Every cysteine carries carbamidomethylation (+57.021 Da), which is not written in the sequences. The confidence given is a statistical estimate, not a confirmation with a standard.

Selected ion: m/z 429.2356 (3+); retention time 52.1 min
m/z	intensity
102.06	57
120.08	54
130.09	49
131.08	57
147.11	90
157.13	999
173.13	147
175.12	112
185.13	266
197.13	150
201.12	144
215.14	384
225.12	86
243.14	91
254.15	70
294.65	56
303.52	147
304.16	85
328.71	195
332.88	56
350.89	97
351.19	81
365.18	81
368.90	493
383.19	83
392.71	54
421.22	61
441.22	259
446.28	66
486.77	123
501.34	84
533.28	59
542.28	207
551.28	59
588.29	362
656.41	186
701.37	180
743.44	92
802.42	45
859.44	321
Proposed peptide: AIELGTLFHER (99%)
Monoisotopic mass: 1284.6826 Da | Share of listed intensity explained: 65% | Bond coverage: 9 of 10 | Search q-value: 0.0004 | From protein: Aldolase catalytic domain-containing protein (KB449_06480, A0ABT6TCN5) | Residues: 125-135 | Observed mass: 1284.685 Da | Residues the ladder does not order: A1-I2
Interpreted peaks: a2 157.13, internal-TL 215.14, y4 588.29, y7 859.44, b2 185.13, y3 441.22, y9-H2O++ 542.28, y5 701.37, internal-TL-H2O 197.13, y8++ 486.77, y1 175.12, internal-IE 243.14, internal-IE-H2O 225.12, y2 304.16, y5++ 351.19, y7-H2O++ 421.22, y9++ 551.28, imm E 102.06, y4++ 294.65, imm F 120.08, y6-H2O++ 392.71, y6 802.42

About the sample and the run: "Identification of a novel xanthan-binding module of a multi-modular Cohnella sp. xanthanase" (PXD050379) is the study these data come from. Derived from Cohnella sp. The sample: strain: 56 VKM B-36720; genome: JAZDQE000000000; material: culture supernatant (secretome); extract: in-gel tryptic digest. Digestion of the proteins employed trypsin. Instrument: Q Exactive HF, HCD.